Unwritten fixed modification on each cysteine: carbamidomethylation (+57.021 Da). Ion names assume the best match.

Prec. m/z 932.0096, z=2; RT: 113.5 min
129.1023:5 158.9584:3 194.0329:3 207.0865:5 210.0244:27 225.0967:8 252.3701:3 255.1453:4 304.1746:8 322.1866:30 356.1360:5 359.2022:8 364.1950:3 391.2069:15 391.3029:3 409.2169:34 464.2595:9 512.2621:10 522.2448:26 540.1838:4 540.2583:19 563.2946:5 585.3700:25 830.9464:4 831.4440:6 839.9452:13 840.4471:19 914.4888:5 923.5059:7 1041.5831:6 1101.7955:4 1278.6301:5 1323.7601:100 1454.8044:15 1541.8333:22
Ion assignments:
207.0865	internal-HS-H2O
225.0967	internal-HS
255.1453	y2-NH3
304.1746	b3-H2O
322.1866	b3
356.1360	internal-HSM
359.2022	y3
391.2069	b4-H2O
409.2169	b4
512.2621	a5
522.2448	b5-H2O
540.2583	b5
585.3700	y5
830.9464	y15-H2O++
831.4440	y15-NH3++
839.9452	y15++
840.4471	y15++ isotope
923.5059	prec-NH3++
1041.5831	y9
1323.7601	y12
1454.8044	y13
1541.8333	y14
Rank 1: ALHSMPGKEVLDLISPR
Posterior probability: 90%
Monoisotopic mass: 1862.0084 Da
Backbone bonds with an ion: 7 of 16
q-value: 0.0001
Observed mass: 1862.005 Da

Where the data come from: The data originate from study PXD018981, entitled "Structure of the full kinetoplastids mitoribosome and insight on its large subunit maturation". The study covers Leishmania tarentolae and Trypanosoma cruzi cruzi. Protein cleavage by trypsin. Source instrument: Q Exactive.